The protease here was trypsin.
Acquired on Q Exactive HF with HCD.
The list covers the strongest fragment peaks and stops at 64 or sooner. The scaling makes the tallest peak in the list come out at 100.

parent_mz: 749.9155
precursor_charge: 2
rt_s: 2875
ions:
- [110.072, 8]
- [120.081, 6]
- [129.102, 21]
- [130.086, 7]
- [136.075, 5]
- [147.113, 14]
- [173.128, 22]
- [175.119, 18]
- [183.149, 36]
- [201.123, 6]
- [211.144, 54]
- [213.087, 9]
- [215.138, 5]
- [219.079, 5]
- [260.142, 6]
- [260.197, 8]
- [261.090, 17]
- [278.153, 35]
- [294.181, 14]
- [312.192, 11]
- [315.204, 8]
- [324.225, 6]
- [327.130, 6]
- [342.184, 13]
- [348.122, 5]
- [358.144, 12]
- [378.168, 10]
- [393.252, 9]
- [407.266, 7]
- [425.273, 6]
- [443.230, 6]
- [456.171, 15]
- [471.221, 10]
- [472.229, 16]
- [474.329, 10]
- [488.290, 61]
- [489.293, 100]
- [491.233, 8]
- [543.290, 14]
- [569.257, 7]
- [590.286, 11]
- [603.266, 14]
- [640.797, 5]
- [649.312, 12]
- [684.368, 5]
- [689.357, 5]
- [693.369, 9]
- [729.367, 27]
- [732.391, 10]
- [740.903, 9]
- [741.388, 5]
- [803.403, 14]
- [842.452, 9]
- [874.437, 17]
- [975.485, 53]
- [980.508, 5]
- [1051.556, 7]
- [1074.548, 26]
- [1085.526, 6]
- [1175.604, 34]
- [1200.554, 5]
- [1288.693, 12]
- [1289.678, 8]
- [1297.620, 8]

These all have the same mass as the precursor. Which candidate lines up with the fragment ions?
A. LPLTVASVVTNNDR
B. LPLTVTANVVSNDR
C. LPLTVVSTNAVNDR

Option B, LPLTVTANVVSNDR. The matched b and y ions number 9 for A, 13 for B and 9 for C.

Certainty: 0.99
Peak assignments:
211.144	b2
975.485	y9
183.149	a2
1175.604	y11
1074.548	y10
175.119	y1
874.437	y8
803.403	y7
294.181	internal PLT-18
1288.693	y12
590.286	y5
312.192	internal PLT
693.369	y13(2+)
740.903	precursor-18(2+)
407.266	b4-18
324.225	b3
425.273	b4
689.357	y6
684.368	y13-18(2+)
741.388	precursor-17(2+)